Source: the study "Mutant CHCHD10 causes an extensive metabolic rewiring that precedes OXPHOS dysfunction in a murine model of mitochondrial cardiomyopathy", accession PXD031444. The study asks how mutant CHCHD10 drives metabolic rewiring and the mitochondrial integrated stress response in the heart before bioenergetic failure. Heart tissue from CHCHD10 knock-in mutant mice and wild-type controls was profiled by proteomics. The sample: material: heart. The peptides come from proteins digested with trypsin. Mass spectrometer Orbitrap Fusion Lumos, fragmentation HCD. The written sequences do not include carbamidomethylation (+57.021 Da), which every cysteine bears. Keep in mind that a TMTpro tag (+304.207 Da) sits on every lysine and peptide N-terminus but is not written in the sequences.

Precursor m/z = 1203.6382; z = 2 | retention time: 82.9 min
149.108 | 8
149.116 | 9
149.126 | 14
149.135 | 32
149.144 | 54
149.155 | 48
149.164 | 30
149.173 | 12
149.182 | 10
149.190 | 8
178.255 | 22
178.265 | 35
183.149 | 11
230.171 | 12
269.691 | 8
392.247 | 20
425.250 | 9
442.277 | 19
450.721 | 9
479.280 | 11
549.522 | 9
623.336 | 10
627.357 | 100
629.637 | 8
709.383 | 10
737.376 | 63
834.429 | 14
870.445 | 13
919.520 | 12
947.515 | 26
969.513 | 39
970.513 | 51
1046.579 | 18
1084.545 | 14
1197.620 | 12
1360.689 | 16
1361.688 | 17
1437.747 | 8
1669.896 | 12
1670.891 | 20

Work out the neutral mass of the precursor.
2405.262 Da, found by subtracting 1.00728 from the m/z and multiplying the difference by 2.

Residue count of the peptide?
A total of 21 residues.

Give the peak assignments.
y4 442.277; y6 627.357; y9 870.445; y10 969.513; y11 1084.545; y12 1197.620; y13 1360.689; y16 1669.896; b1 392.247; b2 479.280; b4 623.336; b5 737.376; b6 834.429; b7 947.515; b8 1046.579; b11 1437.747; y4-NH3 425.250; a5 709.383; a7 919.520; y13 isotope 1361.688; y16 isotope 1670.891

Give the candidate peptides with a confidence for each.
{"SSSGNPLVYLDVGADGQPLGR": "very high"}

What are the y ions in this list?
y4, y6, y9, y10, y11, y12, y13 and y16.

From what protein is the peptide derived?
Peptidyl-prolyl cis-trans isomerase F, mitochondrial (Ppif, Q99KR7), residues 40 to 60; it is shared, with other genes numbering 1.